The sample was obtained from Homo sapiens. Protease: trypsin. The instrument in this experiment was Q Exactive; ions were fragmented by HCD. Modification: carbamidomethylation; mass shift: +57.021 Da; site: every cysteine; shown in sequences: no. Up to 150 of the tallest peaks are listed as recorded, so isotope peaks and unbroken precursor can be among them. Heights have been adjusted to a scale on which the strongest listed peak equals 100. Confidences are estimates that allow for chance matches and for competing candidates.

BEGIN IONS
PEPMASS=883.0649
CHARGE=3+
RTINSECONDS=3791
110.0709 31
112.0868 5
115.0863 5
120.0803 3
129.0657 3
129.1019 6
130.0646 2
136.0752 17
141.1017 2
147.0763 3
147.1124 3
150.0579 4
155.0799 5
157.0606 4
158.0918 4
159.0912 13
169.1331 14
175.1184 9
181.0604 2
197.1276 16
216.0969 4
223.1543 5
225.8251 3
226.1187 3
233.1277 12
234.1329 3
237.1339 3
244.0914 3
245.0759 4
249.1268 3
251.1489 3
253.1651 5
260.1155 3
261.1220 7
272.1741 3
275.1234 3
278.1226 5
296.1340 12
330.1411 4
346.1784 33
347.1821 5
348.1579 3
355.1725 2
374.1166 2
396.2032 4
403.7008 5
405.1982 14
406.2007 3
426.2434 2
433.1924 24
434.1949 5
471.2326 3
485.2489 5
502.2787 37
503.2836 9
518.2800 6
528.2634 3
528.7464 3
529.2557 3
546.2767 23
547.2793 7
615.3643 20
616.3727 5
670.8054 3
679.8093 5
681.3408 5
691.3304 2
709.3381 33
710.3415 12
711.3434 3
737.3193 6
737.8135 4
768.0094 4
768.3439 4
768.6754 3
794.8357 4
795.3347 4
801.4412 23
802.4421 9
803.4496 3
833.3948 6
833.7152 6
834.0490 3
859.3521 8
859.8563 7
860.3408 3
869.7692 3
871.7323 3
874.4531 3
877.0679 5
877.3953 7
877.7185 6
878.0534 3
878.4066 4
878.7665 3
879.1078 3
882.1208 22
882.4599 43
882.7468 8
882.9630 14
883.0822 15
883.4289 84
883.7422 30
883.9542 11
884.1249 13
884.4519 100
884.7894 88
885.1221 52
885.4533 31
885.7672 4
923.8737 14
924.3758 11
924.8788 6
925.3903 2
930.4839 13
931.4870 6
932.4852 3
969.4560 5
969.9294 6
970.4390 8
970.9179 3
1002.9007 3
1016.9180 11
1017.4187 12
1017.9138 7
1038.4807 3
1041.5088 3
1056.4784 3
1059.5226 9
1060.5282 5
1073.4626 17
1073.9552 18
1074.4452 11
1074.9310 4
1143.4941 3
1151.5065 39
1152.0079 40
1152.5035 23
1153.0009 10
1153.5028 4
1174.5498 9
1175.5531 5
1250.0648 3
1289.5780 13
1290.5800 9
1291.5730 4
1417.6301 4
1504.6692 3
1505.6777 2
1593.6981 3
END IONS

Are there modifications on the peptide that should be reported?
Modifications to report: none.

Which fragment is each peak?
150.0579 -> y1; 249.1268 -> y2; 346.1784 -> y3; 502.2787 -> y4; 615.3643 -> y5; 801.4412 -> y6; 930.4839 -> y7; 1059.5226 -> y8; 1174.5498 -> y9; 1289.5780 -> y10; 1417.6301 -> y11; 1504.6692 -> y12; 969.9294 -> y16^2+; 296.1340 -> b3; 433.1924 -> b4; 546.2767 -> b5; 709.3381 -> b6; 355.1725 -> b6^2+; 403.7008 -> b7^2+; 969.4560 -> b8; 1056.4784 -> b9; 528.7464 -> b9^2+; 679.8093 -> b12^2+; 737.3193 -> b13^2+; 794.8357 -> b14^2+; 859.3521 -> b15^2+; 923.8737 -> b16^2+; 1016.9180 -> b17^2+; 1073.4626 -> b18^2+; 1151.5065 -> b19^2+; 485.2489 -> y4-17; 1041.5088 -> y8-18; 278.1226 -> b3-18; 528.2634 -> b5-18; 691.3304 -> b6-18; 1038.4807 -> b9-18; 670.8054 -> b12-18^2+; 405.1982 -> a4; 518.2800 -> a5; 681.3408 -> a6; 877.0679 -> prec-18^3+; 169.1331 -> int. PV-28; 197.1276 -> int. PV; 216.0969 -> int. SQ; 223.1543 -> int. HI-28; 233.1277 -> int. YP-28; 244.0914 -> int. QD; 245.0759 -> int. DE; 251.1489 -> int. HI; 261.1220 -> int. YP; 275.1234 -> int. HH; 374.1166 -> int. DEE; 110.0709 -> immonium H; 112.0868 -> immonium R-17; 136.0752 -> immonium Y; 159.0912 -> immonium W; 234.1329 -> int. YP-28 M+1; 347.1821 -> y3 M+1; 406.2007 -> a4 M+1; 434.1949 -> b4 M+1; 503.2836 -> y4 M+1; 547.2793 -> b5 M+1; 616.3727 -> y5 M+1; 710.3415 -> b6 M+1; 711.3434 -> b6 M+2; 795.3347 -> b14^2+ M+1; 802.4421 -> y6 M+1; 803.4496 -> y6 M+2; 859.8563 -> b15^2+ M+1; 877.3953 -> prec-18^3+ M+1; 924.3758 -> b16^2+ M+1; 924.8788 -> b16^2+ M+2; 931.4870 -> y7 M+1; 932.4852 -> y7 M+2; 970.4390 -> y16^2+ M+1; 1017.4187 -> b17^2+ M+1; 1017.9138 -> b17^2+ M+2; 1060.5282 -> y8 M+1; 1073.9552 -> b18^2+ M+1; 1152.0079 -> b19^2+ M+1; 1152.5035 -> b19^2+ M+2; 1153.0009 -> b19^2+ M+3; 1175.5531 -> y9 M+1; 1290.5800 -> y10 M+1; 1291.5730 -> y10 M+2; 1505.6777 -> y12 M+1

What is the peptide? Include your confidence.
ASHHIYPYSSSQDDEEWLRPVM [firm, 99%]

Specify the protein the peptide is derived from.
SWI/SNF complex subunit SMARCC1 (SMARCC1, Q92922), residues 202 to 223.

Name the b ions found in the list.
b3, b4, b5, b6, b7, b8, b9, b12, b13, b14, b15, b16, b17, b18 and b19.

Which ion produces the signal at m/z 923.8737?
m/z 923.8737 is assigned as b16^2+, that is, the first 16 residues (ASHHIYPYSSSQDDEE), charge 2+.